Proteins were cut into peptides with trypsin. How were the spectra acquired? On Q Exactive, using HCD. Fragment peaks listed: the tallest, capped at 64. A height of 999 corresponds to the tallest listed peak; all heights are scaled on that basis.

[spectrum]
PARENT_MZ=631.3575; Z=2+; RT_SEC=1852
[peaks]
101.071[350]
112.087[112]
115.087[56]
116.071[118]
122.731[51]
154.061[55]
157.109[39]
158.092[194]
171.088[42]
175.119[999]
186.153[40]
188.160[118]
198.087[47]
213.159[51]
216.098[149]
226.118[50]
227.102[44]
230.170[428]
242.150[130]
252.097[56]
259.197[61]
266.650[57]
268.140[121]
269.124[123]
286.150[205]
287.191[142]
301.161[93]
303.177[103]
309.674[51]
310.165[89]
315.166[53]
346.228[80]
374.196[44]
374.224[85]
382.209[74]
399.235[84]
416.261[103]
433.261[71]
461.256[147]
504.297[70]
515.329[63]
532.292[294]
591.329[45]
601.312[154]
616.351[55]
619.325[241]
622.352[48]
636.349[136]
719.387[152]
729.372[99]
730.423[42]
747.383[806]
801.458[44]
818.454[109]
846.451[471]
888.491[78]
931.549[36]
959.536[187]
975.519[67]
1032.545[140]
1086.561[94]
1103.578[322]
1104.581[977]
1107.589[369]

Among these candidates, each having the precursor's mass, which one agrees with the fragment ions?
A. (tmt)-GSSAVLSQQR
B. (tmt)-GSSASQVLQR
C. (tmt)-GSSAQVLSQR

Option B.

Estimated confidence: 0.99
Fragment annotation: immonium Q (101.071), immonium R-NH3 (112.087), y1-H2O+ (157.109), y1-NH3+ (158.092), y1+ (175.119), internal-SQ-H2O (198.087), internal-VL (213.159), internal-SQ (216.098), cleaved tag (230.170), internal-LQ (242.150), a1+ (259.197), y2-NH3+ (286.150), b1+ (287.191), y2+ (303.177), internal-SQV (315.166), a2+ (346.228), b2+ (374.224), y3-NH3+ (399.235), y3+ (416.261), a3+ (433.261), b3+ (461.256), a4+ (504.297), y4+ (515.329), b4+ (532.292), a5+ (591.329), b5-H2O+ (601.312), b5+ (619.325), p-H2O++ (622.352), a6+ (719.387), b6-H2O+ (729.372), y6+ (730.423), b6+ (747.383), y7+ (801.458), a7+ (818.454), b7+ (846.451), y8+ (888.491), b8+ (959.536), y9+ (975.519)